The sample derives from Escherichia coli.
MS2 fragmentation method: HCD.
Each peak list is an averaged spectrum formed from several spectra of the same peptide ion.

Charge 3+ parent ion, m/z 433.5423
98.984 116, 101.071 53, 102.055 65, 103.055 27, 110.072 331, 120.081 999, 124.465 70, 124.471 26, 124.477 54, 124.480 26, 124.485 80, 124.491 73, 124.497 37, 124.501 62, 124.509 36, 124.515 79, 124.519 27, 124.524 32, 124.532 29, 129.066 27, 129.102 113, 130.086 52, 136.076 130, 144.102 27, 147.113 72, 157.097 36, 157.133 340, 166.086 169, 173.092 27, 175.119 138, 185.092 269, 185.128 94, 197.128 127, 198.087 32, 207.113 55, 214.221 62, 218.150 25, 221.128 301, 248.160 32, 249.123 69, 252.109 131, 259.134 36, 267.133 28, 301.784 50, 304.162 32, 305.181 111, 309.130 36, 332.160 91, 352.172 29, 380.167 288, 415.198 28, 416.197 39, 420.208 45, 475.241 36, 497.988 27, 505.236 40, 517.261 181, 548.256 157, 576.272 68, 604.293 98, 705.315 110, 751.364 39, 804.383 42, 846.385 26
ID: HNGAPAFSPD[+14.0157]GSK (90%) or HNGAPAFSPDGSK[+14.0157] (5%)
Same sequence; the site is what is uncertain.
Modifications: methylation on D10 | Formula: C56H83N17O19 | Calculated monoisotopic mass: 1297.6051 Da | Species: Escherichia coli | Residues whose order the peaks leave open: H1-N2, P5-A6, D10-S12
Fragment ions under the best match: 120.081 -> imm F, 110.072 -> imm H, 380.167 -> b4, 185.092 -> SP internal, 517.261 -> y5, 548.256 -> b6, 252.109 -> b2, 129.102 -> y1-H2O, 604.293 -> y6, 332.160 -> FSP internal, 147.113 -> y1, 101.071 -> GA-CO internal, 130.086 -> y1-NH3, 420.208 -> y4, 804.383 -> y8-H2O, 751.364 -> y7, 157.097 -> SP-CO internal, 259.134 -> y5++, 309.130 -> b3, 352.172 -> a4, 129.066 -> GA internal